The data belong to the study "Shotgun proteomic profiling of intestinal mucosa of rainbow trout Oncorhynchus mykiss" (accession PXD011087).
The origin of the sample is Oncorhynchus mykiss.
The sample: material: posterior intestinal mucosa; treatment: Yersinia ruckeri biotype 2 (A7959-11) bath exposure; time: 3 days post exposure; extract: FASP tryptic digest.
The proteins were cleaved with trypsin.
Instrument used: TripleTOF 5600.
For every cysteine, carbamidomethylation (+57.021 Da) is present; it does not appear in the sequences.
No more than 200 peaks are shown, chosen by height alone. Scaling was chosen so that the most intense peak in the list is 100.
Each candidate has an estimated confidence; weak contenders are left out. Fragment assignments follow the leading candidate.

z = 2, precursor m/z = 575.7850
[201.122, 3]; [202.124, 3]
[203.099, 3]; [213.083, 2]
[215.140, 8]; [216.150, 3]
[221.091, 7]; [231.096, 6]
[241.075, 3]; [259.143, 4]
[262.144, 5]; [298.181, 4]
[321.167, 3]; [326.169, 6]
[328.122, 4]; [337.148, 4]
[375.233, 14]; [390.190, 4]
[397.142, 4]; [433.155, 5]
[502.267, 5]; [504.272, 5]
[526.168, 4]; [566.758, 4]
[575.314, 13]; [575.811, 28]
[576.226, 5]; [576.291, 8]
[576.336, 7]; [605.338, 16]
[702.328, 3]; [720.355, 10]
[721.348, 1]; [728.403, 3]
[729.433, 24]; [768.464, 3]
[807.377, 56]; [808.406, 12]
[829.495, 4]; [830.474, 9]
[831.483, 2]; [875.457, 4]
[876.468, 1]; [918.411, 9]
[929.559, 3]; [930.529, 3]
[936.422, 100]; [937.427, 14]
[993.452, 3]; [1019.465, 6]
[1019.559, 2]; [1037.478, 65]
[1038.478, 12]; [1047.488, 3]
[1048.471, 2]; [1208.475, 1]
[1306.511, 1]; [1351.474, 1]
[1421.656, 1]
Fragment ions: y8 936.422, y9 1037.478, y7 807.377, y3 375.233, y8 isotope 937.427, y9 isotope 1038.478, y6 720.355, y8-H2O 918.411, b2 215.140, internal TE 231.096, b3-H2O 326.169, y9-H2O 1019.465, y4 504.272, internal TESD 433.155, internal IS 201.122, y6-H2O 702.328
Best candidate: ITESDTEISR
P(correct): 99%
Modified residues: none
Theoretical neutral mass: 1149.5513 Da
Explained intensity: 59%
Precursor neutral mass: 1149.555 Da